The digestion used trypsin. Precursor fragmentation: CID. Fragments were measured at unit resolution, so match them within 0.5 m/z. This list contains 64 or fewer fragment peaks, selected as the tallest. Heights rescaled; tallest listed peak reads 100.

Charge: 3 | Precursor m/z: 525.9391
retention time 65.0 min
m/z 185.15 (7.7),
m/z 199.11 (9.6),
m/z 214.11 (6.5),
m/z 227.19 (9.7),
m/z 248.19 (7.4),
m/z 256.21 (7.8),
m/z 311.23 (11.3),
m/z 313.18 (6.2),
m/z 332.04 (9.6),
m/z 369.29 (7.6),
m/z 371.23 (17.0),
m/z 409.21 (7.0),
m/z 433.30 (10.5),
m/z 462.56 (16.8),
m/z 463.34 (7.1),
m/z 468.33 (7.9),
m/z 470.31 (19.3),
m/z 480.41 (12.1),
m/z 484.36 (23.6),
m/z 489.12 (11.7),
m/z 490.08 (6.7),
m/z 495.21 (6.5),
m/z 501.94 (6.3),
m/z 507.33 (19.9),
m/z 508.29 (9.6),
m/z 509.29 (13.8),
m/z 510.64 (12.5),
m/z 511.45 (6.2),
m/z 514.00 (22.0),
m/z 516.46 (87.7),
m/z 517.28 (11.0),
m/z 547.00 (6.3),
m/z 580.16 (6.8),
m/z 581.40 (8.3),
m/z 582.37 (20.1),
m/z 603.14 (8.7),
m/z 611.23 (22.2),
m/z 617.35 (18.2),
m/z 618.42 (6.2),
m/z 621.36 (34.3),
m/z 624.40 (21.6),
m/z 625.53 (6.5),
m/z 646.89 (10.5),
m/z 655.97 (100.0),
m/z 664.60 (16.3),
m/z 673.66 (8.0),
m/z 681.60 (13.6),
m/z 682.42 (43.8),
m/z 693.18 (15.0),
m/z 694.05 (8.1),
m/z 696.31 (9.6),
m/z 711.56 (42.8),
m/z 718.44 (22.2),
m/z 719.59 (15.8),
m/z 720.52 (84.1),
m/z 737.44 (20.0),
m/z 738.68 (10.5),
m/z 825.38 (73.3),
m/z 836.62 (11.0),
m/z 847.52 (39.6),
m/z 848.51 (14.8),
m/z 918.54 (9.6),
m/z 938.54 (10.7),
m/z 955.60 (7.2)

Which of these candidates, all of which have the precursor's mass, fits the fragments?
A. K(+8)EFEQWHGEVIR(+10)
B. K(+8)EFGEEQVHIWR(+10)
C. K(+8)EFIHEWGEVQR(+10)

Best fit: B

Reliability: 99%
Marked peaks:
- y10(2+), 655.97
- y5 or y11(2+), 720.52
- y11-H2O(2+), 711.56
- y4, 621.36
- y3, 484.36
- y9(2+) or b5-NH3, 582.37
- b4, 470.31
- y2, 371.23
- y4(2+), 311.23
- b11(2+), 696.31
- b5-H2O, 581.40
- y1, 185.15
- b2-H2O, 248.19
- b8, 955.60
- b9(2+), 547.00